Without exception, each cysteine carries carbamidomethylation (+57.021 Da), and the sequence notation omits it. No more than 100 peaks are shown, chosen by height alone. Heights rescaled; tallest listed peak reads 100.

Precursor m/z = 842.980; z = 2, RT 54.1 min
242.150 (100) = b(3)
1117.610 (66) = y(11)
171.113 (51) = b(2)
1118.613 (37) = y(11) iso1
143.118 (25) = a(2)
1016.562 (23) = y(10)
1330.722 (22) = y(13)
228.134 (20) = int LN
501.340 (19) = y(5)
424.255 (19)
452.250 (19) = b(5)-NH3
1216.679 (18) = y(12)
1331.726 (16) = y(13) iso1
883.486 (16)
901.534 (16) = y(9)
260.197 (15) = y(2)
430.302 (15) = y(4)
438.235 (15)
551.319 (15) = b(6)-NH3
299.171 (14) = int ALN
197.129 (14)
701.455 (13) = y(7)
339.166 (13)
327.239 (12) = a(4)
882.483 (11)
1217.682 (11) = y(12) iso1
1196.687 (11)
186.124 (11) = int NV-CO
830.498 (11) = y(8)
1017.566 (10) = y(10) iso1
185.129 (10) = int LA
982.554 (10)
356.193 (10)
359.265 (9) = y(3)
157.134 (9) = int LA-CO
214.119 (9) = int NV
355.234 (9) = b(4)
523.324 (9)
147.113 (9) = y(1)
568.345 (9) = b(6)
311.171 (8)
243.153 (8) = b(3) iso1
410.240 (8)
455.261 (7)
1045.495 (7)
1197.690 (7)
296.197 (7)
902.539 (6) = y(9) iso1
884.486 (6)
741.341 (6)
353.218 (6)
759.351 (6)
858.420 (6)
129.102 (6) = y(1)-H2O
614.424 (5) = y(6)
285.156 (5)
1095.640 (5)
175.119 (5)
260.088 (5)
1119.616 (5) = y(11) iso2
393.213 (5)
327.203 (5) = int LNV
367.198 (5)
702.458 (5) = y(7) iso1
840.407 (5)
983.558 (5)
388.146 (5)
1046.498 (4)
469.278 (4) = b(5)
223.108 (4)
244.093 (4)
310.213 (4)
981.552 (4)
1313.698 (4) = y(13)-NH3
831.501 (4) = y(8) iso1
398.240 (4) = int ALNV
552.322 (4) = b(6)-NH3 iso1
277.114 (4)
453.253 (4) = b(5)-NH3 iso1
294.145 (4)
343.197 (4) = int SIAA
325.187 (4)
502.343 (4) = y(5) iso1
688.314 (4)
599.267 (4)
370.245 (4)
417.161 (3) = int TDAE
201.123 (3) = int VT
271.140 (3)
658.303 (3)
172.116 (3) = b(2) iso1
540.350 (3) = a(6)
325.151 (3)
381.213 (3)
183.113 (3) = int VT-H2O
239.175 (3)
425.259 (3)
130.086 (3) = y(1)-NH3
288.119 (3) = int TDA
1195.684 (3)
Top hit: GLALNVTDAESIAAVLK
Assignment confidence: 0.99
PTMs: none; Intensity explained: 70%; Bond coverage: 15 of 16; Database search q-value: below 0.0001; Protein: 3-oxoacyl-[acyl-carrier-protein] reductase (fabG, B6EJ00); Residues: 56-72
Apparently also in the isolation window: SGDQVTLVGFGSFIVR, charge 2, m/z 841.45; its peaks: 175.119 is y(1), 260.088 is b(3), 388.146 is b(4), 882.483 is y(8), 981.552 is y(9), 1195.684 is y(11)

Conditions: The sample was sourced from Aliivibrio salmonicida LFI1238. Recorded for this sample: strain: LFI1238; medium: minimal medium with 1% beta-chitin as sole carbon source; time: mid-exponential phase. Protease: trypsin. MS/MS on Q Exactive, fragmentation by HCD.